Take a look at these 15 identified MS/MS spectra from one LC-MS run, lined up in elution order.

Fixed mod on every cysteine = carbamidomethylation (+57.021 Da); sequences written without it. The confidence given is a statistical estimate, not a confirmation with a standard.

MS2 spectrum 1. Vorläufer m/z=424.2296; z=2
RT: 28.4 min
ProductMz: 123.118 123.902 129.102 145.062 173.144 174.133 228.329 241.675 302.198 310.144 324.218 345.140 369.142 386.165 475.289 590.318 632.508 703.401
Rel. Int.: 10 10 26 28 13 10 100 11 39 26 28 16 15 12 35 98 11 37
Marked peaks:
475.289  y5
590.318  y6 +D
703.401  y7 +L
145.062  b2 +GS
129.102  y1-H2O
345.140  internal-DTAG
Interpretation: GSLDTAGVK (0.90)
PTMs: none | Theoretical neutral mass: 846.4447 Da | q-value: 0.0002 | Organism: Kingella kingae

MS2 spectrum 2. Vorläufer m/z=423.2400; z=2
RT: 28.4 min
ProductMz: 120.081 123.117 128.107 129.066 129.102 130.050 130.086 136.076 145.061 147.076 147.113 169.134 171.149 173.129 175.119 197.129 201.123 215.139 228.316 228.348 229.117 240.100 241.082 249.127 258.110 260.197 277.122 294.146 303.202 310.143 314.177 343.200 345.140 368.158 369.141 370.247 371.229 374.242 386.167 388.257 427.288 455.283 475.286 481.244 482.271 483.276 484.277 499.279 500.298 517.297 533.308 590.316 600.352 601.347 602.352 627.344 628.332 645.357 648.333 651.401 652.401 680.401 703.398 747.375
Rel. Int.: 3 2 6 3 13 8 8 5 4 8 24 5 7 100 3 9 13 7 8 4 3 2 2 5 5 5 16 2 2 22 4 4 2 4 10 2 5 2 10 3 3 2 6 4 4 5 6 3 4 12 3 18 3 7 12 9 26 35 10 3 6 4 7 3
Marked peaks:
147.113  y1 +K
260.197  y2 +I
388.257  y3 +Q
517.297  y4 +E
645.357  y5 +Q
201.123  b2 +SI
129.102  y1-H2O
130.086  y1-NH3
370.247  y3-H2O
371.229  y3-NH3
627.344  y5-H2O
628.332  y5-NH3
314.177  y5-H2O^2+
173.129  a2
240.100  internal-QE-H2O
258.110  internal-QE
368.158  internal-QEQ-H2O
386.167  internal-QEQ
Interpretation: SIQEQIK (0.98)
PTMs: none | Theoretical neutral mass: 844.4654 Da | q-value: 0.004 | Organism: Kingella kingae
Further peaks fit a co-eluting peptide: GSLDTAGVK/2 at m/z 424.23, with b2 145.061, y3 303.202, y4 374.242, y5 475.286, y6 590.316, y7 703.398

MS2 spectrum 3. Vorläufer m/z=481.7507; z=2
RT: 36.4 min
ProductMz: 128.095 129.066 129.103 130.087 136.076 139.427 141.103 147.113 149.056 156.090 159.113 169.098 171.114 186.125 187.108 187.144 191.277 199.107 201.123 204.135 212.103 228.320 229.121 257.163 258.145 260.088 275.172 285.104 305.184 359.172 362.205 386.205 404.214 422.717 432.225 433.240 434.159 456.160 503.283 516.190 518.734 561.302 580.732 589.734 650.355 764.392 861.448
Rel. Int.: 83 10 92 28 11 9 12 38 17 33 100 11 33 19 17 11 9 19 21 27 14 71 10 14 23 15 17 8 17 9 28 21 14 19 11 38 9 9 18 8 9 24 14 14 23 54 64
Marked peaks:
147.113  y1 +K
275.172  y2 +Q
404.214  y3 +E
503.283  y4 +V
650.355  y5 +F
764.392  y6 +N
861.448  y7 +P
199.107  b2 +TP
129.103  y1-H2O
130.087  y1-NH3
257.163  y2-H2O
258.145  y2-NH3
386.205  y3-H2O
422.717  y7-NH3^2+
171.114  a2
359.172  internal-PNF
Interpretation: TPNFVEQK (0.99)
PTMs: none | Theoretical neutral mass: 961.4869 Da | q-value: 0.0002 | Organism: Kingella kingae

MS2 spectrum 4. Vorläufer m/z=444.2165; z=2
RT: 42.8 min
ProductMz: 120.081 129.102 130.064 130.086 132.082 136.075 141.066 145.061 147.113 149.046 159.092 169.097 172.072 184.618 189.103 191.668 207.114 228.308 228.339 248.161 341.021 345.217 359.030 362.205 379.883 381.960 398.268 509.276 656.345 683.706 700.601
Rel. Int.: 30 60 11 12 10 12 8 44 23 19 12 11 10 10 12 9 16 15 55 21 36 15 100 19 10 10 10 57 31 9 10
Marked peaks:
147.113  y1 +K
248.161  y2 +T
362.205  y3 +N
509.276  y4 +F
656.345  y5 +F
145.061  b2 +SG
129.102  y1-H2O
130.086  y1-NH3
120.081  imm(F)
Interpretation: SGSFFNTK (0.99)
PTMs: none | Theoretical neutral mass: 886.4185 Da | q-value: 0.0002 | Organism: Kingella kingae

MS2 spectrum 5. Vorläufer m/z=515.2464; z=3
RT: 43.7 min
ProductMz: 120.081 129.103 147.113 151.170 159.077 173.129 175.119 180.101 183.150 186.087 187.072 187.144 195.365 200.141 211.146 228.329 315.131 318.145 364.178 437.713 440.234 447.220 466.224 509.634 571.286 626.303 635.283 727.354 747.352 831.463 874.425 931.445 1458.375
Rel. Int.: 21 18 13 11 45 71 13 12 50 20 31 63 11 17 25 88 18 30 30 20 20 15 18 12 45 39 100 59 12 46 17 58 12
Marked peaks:
175.119  y1 +R
440.234  y4 +HGA
626.303  y6 +GE
727.354  y7 +T
364.178  y7^2+
874.425  y8 +F
437.713  y8^2+
931.445  y9 +G
466.224  y9^2+
187.072  b2 +DA
315.131  b3 +Q
159.077  a2
120.081  imm(F)
Interpretation: DAQANLGFTGEHGAR (0.99)
PTMs: none | Theoretical neutral mass: 1542.7175 Da | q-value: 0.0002 | Organism: Kingella kingae

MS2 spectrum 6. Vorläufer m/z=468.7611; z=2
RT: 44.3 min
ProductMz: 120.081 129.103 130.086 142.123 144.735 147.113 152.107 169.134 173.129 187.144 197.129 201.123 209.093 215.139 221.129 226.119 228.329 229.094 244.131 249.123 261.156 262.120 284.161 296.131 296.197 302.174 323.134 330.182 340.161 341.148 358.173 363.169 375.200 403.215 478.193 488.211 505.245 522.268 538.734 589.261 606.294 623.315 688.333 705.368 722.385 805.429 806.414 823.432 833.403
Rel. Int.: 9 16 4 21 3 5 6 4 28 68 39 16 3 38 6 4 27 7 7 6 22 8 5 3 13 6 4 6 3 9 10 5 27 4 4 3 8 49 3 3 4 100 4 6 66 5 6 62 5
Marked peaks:
147.113  y1 +K
261.156  y2 +N
375.200  y3 +N
522.268  y4 +F
623.315  y5 +T
722.385  y6 +V
823.432  y7 +T
215.139  b2 +IT
129.103  y1-H2O
130.086  y1-NH3
244.131  y2-NH3
358.173  y3-NH3
505.245  y4-NH3
606.294  y5-NH3
805.429  y7-H2O
806.414  y7-NH3
403.215  y7-H2O^2+
197.129  b2-H2O
296.197  b3-H2O
187.144  a2
173.129  internal-TV-CO
201.123  internal-TV
221.129  internal-TF-CO
229.094  internal-NN
249.123  internal-TF
262.120  internal-FN
284.161  internal-TVT-H2O
302.174  internal-TVT
363.169  internal-TFN
120.081  imm(F)
Interpretation: ITVTFNNK (0.99)
PTMs: none | Theoretical neutral mass: 935.5076 Da | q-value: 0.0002 | Organism: Kingella kingae

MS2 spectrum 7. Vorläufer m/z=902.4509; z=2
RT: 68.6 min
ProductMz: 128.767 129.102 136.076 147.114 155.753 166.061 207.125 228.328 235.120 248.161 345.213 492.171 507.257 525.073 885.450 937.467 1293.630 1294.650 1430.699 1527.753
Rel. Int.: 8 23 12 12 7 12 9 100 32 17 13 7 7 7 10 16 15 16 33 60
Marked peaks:
147.114  y1 +K
248.161  y2 +T
507.257  y4 +MQ
937.467  y8
1293.630  y11 +NEL
1430.699  y12 +H
1527.753  y13 +P
129.102  y1-H2O
207.125  internal-PH-CO
235.120  internal-PH
136.076  imm(Y)
Interpretation: YLPHNELTDLTMQTK (0.99)
PTMs: none | Theoretical neutral mass: 1802.8873 Da | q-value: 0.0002 | Organism: Kingella kingae

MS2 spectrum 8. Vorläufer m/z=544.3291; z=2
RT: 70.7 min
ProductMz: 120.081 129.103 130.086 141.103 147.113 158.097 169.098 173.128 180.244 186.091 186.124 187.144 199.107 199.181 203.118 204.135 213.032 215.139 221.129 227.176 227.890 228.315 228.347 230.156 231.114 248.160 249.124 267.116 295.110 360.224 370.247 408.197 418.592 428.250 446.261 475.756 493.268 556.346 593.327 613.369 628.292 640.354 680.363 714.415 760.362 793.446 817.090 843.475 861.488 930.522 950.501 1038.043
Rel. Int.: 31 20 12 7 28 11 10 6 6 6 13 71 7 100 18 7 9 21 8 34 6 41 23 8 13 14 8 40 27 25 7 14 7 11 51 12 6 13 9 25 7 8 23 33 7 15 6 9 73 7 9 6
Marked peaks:
147.113  y1 +K
204.135  y2 +G
360.224  y4 +GV
556.346  y6 +PV
613.369  y7 +G
714.415  y8 +T
861.488  y9 +F
227.176  b2 +II
129.103  y1-H2O
130.086  y1-NH3
186.124  y2-H2O
843.475  y9-H2O
199.181  a2
120.081  imm(F)
Interpretation: IIFTGPVGVGK (0.99)
PTMs: none | Theoretical neutral mass: 1086.6437 Da | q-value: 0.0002 | Organism: Kingella kingae
Further peaks fit a co-eluting peptide: M(ox)FLSFPTTK/2 at m/z 544.28, with y2 248.160, b2 295.110, b3 408.197, y4 446.261, y5 593.327, y6 680.363, y7 793.446

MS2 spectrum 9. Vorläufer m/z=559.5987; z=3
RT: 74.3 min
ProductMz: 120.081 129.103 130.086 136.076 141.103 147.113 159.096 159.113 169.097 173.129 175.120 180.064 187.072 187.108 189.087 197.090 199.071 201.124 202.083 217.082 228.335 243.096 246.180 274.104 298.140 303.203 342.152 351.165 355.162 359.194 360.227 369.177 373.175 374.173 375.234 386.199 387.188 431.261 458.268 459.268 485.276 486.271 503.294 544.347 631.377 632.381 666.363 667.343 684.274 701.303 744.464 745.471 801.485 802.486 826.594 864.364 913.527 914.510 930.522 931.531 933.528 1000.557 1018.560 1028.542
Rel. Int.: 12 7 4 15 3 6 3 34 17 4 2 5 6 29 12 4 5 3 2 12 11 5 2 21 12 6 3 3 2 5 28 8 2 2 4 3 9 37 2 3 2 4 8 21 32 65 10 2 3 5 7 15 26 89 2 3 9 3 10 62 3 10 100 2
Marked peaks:
175.120  y1 +R
375.234  y3 +VT
503.294  y4 +Q
666.363  y5 +Y
701.303  b5
864.364  b6 +Y
485.276  y4-H2O
486.271  y4-NH3
684.274  b5-NH3
342.152  b5-H2O^2+
120.081  imm(F)
136.076  imm(Y)
Interpretation: QDRWDYFYQVTR (0.90)
PTMs: none | Theoretical neutral mass: 1675.7743 Da | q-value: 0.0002 | Organism: Kingella kingae
Further peaks fit a co-eluting peptide: VSEGLSLAGGVK/2 at m/z 558.82, with y1 147.113, b2 187.108, y2 246.180, y3 303.203, y4 360.227, b4 373.175, y5 431.261, y6 544.347, y7 631.377, y8 744.464, y9 801.485, y10 930.522

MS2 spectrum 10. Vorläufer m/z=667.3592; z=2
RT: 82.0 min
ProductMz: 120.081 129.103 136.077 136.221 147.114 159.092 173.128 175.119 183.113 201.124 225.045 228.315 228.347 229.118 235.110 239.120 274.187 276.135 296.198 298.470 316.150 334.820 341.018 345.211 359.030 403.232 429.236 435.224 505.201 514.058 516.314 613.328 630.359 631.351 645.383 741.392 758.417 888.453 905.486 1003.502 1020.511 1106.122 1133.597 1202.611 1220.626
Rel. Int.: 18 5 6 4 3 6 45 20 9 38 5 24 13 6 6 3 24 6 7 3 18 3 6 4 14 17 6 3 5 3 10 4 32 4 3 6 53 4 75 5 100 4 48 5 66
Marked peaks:
175.119  y1 +R
274.187  y2 +V
403.232  y3 +E
516.314  y4 +I
630.359  y5 +N
758.417  y6 +Q
905.486  y7 +F
1020.511  y8 +D
1133.597  y9 +L
1220.626  y10 +S
201.124  b2 +IS
429.236  b4 +LD
613.328  y5-NH3
741.392  y6-NH3
888.453  y7-NH3
1202.611  y10-H2O
183.113  b2-H2O
296.198  b3-H2O
173.128  a2
229.118  internal-LD
276.135  internal-FQ
316.150  internal-SLD
505.201  internal-DFQN
120.081  imm(F)
Interpretation: ISLDFQNIEVR (0.99)
PTMs: none | Theoretical neutral mass: 1332.7038 Da | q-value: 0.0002 | Organism: Kingella kingae

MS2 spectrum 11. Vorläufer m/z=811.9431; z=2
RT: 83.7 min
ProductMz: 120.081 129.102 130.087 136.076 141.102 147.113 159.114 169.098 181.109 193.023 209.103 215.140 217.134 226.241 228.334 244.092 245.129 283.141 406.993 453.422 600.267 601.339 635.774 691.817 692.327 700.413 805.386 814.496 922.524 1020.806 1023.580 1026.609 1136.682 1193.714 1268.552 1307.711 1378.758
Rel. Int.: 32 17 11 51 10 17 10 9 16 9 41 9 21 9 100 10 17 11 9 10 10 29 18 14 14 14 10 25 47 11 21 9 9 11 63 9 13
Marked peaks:
147.113  y1 +K
922.524  y8
1023.580  y9 +T
1307.711  y12 +NGL
1378.758  y13 +A
245.129  b2 +FP
129.102  y1-H2O
130.087  y1-NH3
217.134  a2
283.141  internal-PAN
120.081  imm(F)
136.076  imm(Y)
Interpretation: FPANGLTPTITSYIK (0.90)
PTMs: none | Theoretical neutral mass: 1621.8716 Da | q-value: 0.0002 | Organism: Kingella kingae
Further peaks fit a co-eluting peptide: HAPNYDHAYQAIVQAGYEQGNVLVGVAAQR/4 at m/z 810.65, with b2 209.103, y6 601.339, y7 700.413, y10 1026.609, b11 1268.552

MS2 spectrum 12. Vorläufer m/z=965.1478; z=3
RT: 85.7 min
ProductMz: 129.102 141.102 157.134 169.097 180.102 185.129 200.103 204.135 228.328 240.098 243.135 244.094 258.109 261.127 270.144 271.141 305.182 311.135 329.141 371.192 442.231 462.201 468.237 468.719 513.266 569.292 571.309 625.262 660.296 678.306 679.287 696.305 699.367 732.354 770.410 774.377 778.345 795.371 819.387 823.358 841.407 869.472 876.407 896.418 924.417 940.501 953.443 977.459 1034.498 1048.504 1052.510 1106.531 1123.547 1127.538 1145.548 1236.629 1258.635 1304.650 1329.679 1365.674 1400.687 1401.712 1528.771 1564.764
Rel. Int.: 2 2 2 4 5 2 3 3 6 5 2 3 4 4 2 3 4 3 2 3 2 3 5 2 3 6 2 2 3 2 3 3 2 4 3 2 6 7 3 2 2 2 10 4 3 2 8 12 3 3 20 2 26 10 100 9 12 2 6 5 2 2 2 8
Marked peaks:
204.135  y2 +GK
305.182  y3 +T
569.292  y5 +TY
732.354  y6 +Y
819.387  y7 +S
876.407  y8 +G
977.459  y9 +T
1048.504  y10 +A
1145.548  y11 +P
1258.635  y12 +L
1329.679  y13 +A
1528.771  y15 +QA
1123.547  b11
1236.629  b12 +I
1365.674  b13 +E
1564.764  b15 +QA
129.102  y1-H2O
1127.538  y11-H2O
1106.531  b11-NH3
141.102  internal-PA-CO
157.134  internal-AL-CO
169.097  internal-PA
185.129  internal-AL
200.103  internal-QA
240.098  internal-EQ-H2O
243.135  internal-IE
258.109  internal-EQ
270.144  internal-PAT
271.141  internal-QAA
371.192  internal-IEQ
442.231  internal-IEQA
Interpretation: LMNSYAVTGVSIEQAALPATGSYTYTGK (0.99)
PTMs: none | Theoretical neutral mass: 2892.4215 Da | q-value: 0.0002 | Organism: Kingella kingae

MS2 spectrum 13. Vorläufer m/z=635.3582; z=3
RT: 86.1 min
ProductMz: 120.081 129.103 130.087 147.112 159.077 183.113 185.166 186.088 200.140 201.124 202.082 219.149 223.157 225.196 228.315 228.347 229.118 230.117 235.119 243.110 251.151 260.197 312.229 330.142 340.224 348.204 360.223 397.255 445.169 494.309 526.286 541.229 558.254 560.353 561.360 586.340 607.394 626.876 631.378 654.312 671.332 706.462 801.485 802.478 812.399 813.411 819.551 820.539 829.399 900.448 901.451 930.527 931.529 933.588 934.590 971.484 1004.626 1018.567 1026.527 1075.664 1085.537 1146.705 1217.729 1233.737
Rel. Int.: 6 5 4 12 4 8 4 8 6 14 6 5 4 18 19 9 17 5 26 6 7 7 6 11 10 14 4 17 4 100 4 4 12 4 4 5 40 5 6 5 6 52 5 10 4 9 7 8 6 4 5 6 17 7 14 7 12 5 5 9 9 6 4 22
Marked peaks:
147.112  y1 +K
260.197  y2 +I
397.255  y3 +H
494.309  y4 +P
607.394  y5 +L
706.462  y6 +V
819.551  y7 +L
933.588  y8 +N
1004.626  y9 +A
1075.664  y10 +A
1146.705  y11 +A
1233.737  y12 +S
229.118  b2 +LD
558.254  b5 +SNQ
671.332  b6 +I
829.399  b8 +SA
900.448  b9 +A
971.484  b10 +A
1085.537  b11 +N
129.103  y1-H2O
130.087  y1-NH3
541.229  b5-NH3
654.312  b6-NH3
201.124  a2
159.077  internal-SA
186.088  internal-AN
202.082  internal-SN
223.157  internal-HI-CO
235.119  internal-PH
243.110  internal-NQ
251.151  internal-HI
330.142  internal-SNQ
348.204  internal-LPH
445.169  internal-DSNQ
Interpretation: LDSNQISAAANLVLPHIK (0.99)
PTMs: none | Theoretical neutral mass: 1903.0527 Da | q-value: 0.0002 | Organism: Kingella kingae

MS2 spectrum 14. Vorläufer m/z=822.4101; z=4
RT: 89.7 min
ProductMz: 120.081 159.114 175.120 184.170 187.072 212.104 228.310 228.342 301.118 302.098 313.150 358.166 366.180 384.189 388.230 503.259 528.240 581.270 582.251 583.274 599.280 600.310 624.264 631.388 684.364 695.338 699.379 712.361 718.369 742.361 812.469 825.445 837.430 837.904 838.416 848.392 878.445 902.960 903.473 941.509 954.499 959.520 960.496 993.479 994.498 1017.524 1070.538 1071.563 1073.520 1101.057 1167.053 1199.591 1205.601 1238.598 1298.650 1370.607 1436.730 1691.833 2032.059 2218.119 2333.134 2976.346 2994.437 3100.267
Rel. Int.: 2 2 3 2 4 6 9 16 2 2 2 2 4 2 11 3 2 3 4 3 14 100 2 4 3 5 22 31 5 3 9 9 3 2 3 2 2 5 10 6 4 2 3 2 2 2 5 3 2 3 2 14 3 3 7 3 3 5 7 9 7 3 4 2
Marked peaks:
175.120  y1 +R
388.230  y3 +NV
503.259  y4 +D
600.310  y5 +P
699.379  y6 +V
812.469  y7 +I
941.509  y8 +E
1070.538  y9 +E
1199.591  y10 +E
1298.650  y11 +V
718.369  y12^2+ +H
1691.833  y14 +QQ
902.960  y15^2+ +L
959.520  y16^2+ +L
2032.059  y17 +N
2218.119  y19 +GE
2333.134  y20 +D
1167.053  y20^2+
212.104  b2 +NP
313.150  b3 +T
384.189  b4 +A
528.240  b6 +SG
599.280  b7 +A
712.361  b8 +L
825.445  b9 +I
954.499  b10 +E
583.274  y5-NH3
837.430  y14-H2O^2+
837.904  y14-NH3^2+
1101.057  y19-NH3^2+
366.180  b4-H2O
581.270  b7-H2O
582.251  b7-NH3
695.338  b8-NH3
684.364  a8
187.072  internal-GE
302.098  internal-EDG
Interpretation: NPTASGALIEDGENLLQQHVEEEIVPDNVR (0.99)
PTMs: none | Theoretical neutral mass: 3285.6113 Da | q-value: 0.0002 | Organism: Kingella kingae

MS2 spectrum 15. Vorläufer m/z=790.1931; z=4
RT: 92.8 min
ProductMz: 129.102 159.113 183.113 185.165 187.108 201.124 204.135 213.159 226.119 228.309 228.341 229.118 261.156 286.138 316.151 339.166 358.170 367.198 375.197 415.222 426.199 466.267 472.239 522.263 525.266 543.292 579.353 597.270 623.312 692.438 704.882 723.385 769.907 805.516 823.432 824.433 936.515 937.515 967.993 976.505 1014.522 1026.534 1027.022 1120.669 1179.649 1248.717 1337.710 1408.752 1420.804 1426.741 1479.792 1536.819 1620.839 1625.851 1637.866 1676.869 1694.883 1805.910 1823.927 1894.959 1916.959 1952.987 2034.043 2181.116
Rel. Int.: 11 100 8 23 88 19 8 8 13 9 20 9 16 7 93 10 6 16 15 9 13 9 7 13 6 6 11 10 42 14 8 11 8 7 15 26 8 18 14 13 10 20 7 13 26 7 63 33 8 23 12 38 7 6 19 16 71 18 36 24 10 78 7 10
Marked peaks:
204.135  y2 +GK
367.198  y3 +Y
466.267  y4 +V
579.353  y5 +L
692.438  y6 +L
805.516  y7 +L
1120.669  y10 +SDL
1248.717  y11 +Q
1420.804  y13 +TA
213.159  b2 +VI
129.102  y1-H2O
187.108  y2-NH3
937.515  y18-NH3^2+
185.165  a2
Interpretation: VIPQAEVASKFPVSNAVTAQSDLLLLVYGK (0.90)
PTMs: none | Theoretical neutral mass: 3156.7435 Da | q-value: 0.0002 | Organism: Kingella kingae

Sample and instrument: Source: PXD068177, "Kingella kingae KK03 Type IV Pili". Sampled organism(s): Kingella kingae PYKK081. Pili sheared from plate-grown bacteria, ultracentrifuged and ammonium sulfate precipitated; PreOmics iST in-solution LysC/trypsin digestion; nano UPLC on Orbitrap Exploris 480, data-dependent acquisition; MaxQuant search. Recorded for this sample: strain: KK03; genotype: wild type; material: purified type IV pili; medium: chocolate agar. Digestion enzyme: trypsin. The peptides were measured on Orbitrap Exploris 480.